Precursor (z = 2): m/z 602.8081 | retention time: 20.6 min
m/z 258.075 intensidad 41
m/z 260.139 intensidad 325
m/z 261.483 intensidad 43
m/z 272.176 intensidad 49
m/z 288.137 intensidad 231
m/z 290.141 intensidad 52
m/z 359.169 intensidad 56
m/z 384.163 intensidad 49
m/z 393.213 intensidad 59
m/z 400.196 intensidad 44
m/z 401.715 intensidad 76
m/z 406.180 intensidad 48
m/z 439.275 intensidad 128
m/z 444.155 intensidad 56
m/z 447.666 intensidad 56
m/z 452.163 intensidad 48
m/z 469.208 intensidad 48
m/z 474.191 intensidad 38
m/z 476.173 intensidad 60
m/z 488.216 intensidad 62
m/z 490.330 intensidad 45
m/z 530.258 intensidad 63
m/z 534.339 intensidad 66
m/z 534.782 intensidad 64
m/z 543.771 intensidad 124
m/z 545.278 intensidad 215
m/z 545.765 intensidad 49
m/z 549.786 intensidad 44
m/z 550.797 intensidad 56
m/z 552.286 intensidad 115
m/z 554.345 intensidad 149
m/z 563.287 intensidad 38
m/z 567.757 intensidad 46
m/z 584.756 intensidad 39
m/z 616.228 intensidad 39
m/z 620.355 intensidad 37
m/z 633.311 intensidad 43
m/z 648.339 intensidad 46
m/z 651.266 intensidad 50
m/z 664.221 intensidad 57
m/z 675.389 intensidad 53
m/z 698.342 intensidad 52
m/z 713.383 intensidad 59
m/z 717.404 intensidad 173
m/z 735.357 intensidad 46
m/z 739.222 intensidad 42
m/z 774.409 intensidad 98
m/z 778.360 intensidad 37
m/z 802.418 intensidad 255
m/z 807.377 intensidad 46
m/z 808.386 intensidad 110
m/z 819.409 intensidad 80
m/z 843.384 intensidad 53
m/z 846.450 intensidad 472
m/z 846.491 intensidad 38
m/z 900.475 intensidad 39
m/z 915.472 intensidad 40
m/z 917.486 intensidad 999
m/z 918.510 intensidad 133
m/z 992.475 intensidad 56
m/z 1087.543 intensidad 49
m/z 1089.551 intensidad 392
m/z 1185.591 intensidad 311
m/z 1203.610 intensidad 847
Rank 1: TWAEYRPGKP, probability 99%
Elemental formula: C56H81N15O15
Theoretical neutral mass: 1203.6037 Da
Precursor error: -1.7 ppm
Matched intensity: 47%
Bond coverage: 7 of 9
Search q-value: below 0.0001
Protein: 6-carboxy-5,6,7,8-tetrahydropterin synthase (BruAb1_1949, Q57AT1)
Species: Brucella abortus
Precursor neutral mass: 1203.602 Da
Residues the ladder does not order: P7-K9
Identified fragments:
* 917.486 = y8
* 846.450 = y7
* 1089.551 = b9
* 260.139 = a2
* 288.137 = b2
* 545.278 = b9 2+
* 717.404 = y6
* 554.345 = y5
* 439.275 = internal RPGK
* 543.771 = y9-NH3 2+
* 552.286 = y9 2+
* 488.216 = b4
* 359.169 = b3
* 807.377 = b6

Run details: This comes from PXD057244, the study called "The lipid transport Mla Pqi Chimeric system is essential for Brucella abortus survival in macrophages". The material is from Brucella abortus. Conditions of this sample: material: cell lysate; extract: Strep-tag affinity pull-down of MpcA (MagStrep XT beads). The protease used was trypsin. Measurements were performed with timsTOF Pro as the instrument.